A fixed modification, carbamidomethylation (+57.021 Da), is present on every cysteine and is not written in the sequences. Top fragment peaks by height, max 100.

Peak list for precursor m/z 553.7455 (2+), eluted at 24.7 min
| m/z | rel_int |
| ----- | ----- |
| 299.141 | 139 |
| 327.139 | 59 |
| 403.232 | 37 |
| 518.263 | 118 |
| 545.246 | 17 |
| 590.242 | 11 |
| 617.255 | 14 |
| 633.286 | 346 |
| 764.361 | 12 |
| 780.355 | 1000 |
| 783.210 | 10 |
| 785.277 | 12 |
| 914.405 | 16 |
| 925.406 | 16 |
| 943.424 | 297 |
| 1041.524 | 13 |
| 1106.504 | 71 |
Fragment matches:
403.232,y(3)+
518.263,y(4)+
633.286,y(5)+
780.355,y(6)+
943.424,y(7)+
327.139,b(2)+
925.406,y(7)-H2O+
299.141,a(2)+
Assignment: YYFN(+0.98)DLDR (confidence 99%)
Explained intensity: 92%
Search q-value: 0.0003
Observed mass: 1105.476 Da
Order not fixed by the main ion series: L6-R8

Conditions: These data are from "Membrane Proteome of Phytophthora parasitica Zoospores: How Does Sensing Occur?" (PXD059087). Organism of origin: Phytophthora nicotianae. Conditions of this sample: material: zoospore flagella membrane fraction; time: zoospore stage; medium: V8 liquid medium, then 2% water agar for 7 days, zoospores released in water; extract: membrane-enriched (Mem-PER), SDS-PAGE gel band in-gel tryptic digest. Proteolytic enzyme: trypsin. Acquisition instrument: timsTOF Pro.